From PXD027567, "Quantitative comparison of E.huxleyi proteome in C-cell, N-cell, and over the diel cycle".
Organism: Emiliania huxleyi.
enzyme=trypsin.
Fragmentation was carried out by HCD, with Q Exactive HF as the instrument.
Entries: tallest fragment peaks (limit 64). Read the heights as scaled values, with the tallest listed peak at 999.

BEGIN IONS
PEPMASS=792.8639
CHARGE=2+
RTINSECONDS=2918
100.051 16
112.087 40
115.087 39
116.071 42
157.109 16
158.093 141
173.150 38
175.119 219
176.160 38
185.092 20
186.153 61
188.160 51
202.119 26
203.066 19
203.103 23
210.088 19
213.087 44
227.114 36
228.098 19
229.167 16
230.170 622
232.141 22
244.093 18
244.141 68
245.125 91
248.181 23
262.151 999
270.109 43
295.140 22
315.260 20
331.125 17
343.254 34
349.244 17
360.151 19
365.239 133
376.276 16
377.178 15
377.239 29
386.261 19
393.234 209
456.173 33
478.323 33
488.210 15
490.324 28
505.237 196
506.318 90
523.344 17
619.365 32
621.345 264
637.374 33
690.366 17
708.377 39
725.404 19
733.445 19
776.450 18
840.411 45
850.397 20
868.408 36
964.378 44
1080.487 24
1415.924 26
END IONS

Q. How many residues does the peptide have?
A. It contains 12 residues.

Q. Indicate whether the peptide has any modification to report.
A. Yes, it has a TMT 6/10/11-plex tag on the N-terminus and carbamidomethylation on C5.

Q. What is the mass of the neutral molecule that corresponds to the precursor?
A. 1583.713 Da, calculated as (m/z − 1.00728) × 2.

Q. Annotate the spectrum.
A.
y1: 175.119
y2: 262.151
y3: 377.178
y5: 505.237
y9: 964.378
b1: 393.234
b2: 506.318
b3: 621.345
b4: 708.377
b5: 868.408
b7: 1080.487
y1-18: 157.109
y1-17: 158.093
y2-18: 244.141
y2-17: 245.125
y3-17: 360.151
y5-17: 488.210
b4-18: 690.366
b5-18: 850.397
a1: 365.239
a2: 478.323
a5: 840.411
int PD-28: 185.092
int DS: 203.066
int PD: 213.087
int DGA: 244.093
int PDG: 270.109
int GADS: 331.125
int PDGAD: 456.173
Imm-R-17: 112.087
cleaved tag: 230.170

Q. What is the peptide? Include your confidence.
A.
- [TMT6plex]-YLDSC[Carbamidomethyl]PDGADSR (99%)

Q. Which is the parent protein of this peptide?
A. Cdc2-like protein serine/threonine kinase (CDKA, R1ECC9), residues 90 to 101.

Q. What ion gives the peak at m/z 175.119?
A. Ion y1 is the peak at m/z 175.119: the last residue (R), charge 1+.